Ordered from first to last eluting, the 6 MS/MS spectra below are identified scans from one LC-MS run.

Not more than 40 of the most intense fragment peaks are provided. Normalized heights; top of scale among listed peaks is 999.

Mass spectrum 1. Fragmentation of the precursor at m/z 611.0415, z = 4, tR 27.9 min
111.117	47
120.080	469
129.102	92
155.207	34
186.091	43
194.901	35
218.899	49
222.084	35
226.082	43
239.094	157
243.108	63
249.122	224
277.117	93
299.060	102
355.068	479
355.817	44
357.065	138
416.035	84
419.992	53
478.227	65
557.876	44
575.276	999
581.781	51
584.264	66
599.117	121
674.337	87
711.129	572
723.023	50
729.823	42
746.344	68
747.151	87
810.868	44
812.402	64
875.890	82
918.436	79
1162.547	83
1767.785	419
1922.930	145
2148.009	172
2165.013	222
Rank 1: FENQSPDAKHRDAAAEVPSRDT, 90%
Explained peaks: 120.080 -> immonium F; 243.108 -> NQ internal; 249.122 -> a2+; 277.117 -> b2+; 478.227 -> y4+; 575.276 -> y5+; 674.337 -> y6+; 810.868 -> b15-H2O++; 812.402 -> y15++; 875.890 -> b16-NH3++; 918.436 -> y17++; 1767.785 -> b16+; 1922.930 -> y18+; 2148.009 -> y20-NH3+; 2165.013 -> y20+

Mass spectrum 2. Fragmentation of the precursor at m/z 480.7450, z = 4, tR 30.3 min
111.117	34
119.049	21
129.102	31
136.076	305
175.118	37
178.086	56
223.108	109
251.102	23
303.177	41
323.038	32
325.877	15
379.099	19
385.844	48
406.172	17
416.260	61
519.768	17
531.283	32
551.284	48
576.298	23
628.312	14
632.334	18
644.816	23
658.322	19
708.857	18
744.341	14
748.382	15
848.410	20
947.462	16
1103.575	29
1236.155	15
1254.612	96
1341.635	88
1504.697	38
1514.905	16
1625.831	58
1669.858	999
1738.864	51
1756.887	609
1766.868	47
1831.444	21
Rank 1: YSPRTPDRVSETDIQR, 99%
Explained peaks: 136.076 -> immonium Y; 175.118 -> y1+; 223.108 -> a2+; 251.102 -> b2+; 303.177 -> y2+; 416.260 -> y3+; 531.283 -> y4+; 632.334 -> y5+; 644.816 -> b11++; 658.322 -> y11++; 708.857 -> y12++; 744.341 -> y6-NH3+; 848.410 -> y7+; 1103.575 -> y9+; 1504.697 -> b13+; 1669.858 -> y14+; 1738.864 -> y15-H2O+; 1756.887 -> y15+

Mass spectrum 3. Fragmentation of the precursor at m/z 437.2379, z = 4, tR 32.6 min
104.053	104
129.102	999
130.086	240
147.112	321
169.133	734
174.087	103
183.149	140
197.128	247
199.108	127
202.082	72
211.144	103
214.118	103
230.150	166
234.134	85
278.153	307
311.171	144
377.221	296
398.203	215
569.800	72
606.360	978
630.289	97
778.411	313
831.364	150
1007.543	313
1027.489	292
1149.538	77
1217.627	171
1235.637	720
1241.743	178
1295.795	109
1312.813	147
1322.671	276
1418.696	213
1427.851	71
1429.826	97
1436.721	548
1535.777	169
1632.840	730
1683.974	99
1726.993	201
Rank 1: LPVNSPMTKGDTKVMK, 99%
Explained peaks: 104.053 -> immonium M; 129.102 -> y1-H2O+; 130.086 -> y1-NH3+; 147.112 -> y1+; 169.133 -> PV-CO internal; 174.087 -> NS-CO internal; 183.149 -> a2+; 197.128 -> PV internal; 202.082 -> NS internal; 211.144 -> b2+; 214.118 -> VN internal; 230.150 -> TK internal; 278.153 -> y2+; 311.171 -> PVN internal; 377.221 -> y3+; 398.203 -> PVNS internal; 569.800 -> y10++; 606.360 -> y5+; 630.289 -> PMTKGD internal; 778.411 -> y7+; 1007.543 -> y9+; 1217.627 -> y11-H2O+; 1235.637 -> y11+; 1322.671 -> y12+; 1418.696 -> y13-H2O+; 1436.721 -> y13+; 1535.777 -> y14+; 1632.840 -> y15+

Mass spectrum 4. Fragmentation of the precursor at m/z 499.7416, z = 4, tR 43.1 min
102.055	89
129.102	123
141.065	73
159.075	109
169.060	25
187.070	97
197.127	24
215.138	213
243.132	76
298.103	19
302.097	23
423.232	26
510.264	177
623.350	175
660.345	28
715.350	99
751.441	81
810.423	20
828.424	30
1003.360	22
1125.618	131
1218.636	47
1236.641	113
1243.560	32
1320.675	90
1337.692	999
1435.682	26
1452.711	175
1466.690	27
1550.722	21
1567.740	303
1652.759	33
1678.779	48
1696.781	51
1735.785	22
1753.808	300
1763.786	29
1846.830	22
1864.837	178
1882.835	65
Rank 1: LEGEDDPDRSMKLSFRT, 99%
Explained peaks: 102.055 -> y1-H2O+; 159.075 -> EG-CO internal; 169.060 -> EG-H2O internal; 187.070 -> EG internal; 215.138 -> a2+; 243.132 -> b2+; 302.097 -> GED internal; 423.232 -> y3+; 510.264 -> y4+; 623.350 -> y5+; 660.345 -> y11-H2O++; 715.350 -> PDRSMK internal; 751.441 -> y6+; 1125.618 -> y9+; 1320.675 -> y11-NH3+; 1337.692 -> y11+; 1435.682 -> y12-NH3+; 1452.711 -> y12+; 1550.722 -> y13-NH3+; 1567.740 -> y13+; 1678.779 -> y14-H2O+; 1696.781 -> y14+; 1735.785 -> y15-H2O+; 1753.808 -> y15+; 1864.837 -> y16-H2O+; 1882.835 -> y16+

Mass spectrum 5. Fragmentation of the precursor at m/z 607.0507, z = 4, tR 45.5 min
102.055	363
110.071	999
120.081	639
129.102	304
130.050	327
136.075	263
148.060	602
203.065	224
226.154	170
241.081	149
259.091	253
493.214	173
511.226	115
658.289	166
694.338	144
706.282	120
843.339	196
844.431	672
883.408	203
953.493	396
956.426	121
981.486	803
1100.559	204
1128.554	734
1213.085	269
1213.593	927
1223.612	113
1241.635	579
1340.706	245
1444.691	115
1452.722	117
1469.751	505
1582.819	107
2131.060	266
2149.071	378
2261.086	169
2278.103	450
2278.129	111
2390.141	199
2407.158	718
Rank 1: ERPVFTNHFLVELHKDGEEE, 95%; else REPVFTNHFLVELHKDGEEE, 5%
Explained peaks, assuming the first: 102.055 -> a1+; 110.071 -> immonium H; 120.081 -> immonium F; 130.050 -> y1-H2O+; 148.060 -> y1+; 259.091 -> y2-H2O+; 706.282 -> y6+; 843.339 -> y7+; 844.431 -> b7+; 953.493 -> a8+; 956.426 -> y8+; 981.486 -> b8+; 1100.559 -> a9+; 1128.554 -> b9+; 1213.085 -> p++; 1223.612 -> b10-H2O+; 1241.635 -> b10+; 1340.706 -> b11+; 1444.691 -> y12+; 1452.722 -> b12-NH3+; 1469.751 -> b12+; 1582.819 -> b13+; 2131.060 -> b18-H2O+; 2149.071 -> b18+; 2261.086 -> b19-NH3+; 2278.129 -> b19+

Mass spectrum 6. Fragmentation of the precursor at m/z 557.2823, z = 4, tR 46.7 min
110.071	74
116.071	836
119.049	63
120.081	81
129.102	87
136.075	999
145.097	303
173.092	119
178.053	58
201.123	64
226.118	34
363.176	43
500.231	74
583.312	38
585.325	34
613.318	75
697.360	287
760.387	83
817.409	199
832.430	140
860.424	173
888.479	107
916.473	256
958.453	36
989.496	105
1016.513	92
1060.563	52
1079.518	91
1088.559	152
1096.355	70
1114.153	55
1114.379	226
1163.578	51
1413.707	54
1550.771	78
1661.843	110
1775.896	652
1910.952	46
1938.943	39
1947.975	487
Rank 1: TAPQHHLFGVYPSRLENYP, 90%
Explained peaks: 110.071 -> immonium H; 116.071 -> y1+; 120.081 -> immonium F; 136.075 -> immonium Y; 145.097 -> a2+; 173.092 -> b2+; 226.118 -> PQ internal; 363.176 -> PQH internal; 613.318 -> PQHHL internal; 697.360 -> PSRLEN internal; 760.387 -> PQHHLF internal; 860.424 -> y7-H2O+; 958.453 -> y8-NH3+; 989.496 -> b9+; 1060.563 -> a10+; 1088.559 -> b10+; 1938.943 -> y16-H2O+; 1947.975 -> b17+

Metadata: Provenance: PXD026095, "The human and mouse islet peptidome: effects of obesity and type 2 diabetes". Species listed for the study: Homo sapiens and Mus musculus. Undigested sample; no protease applied. Instrument for these spectra: Q Exactive.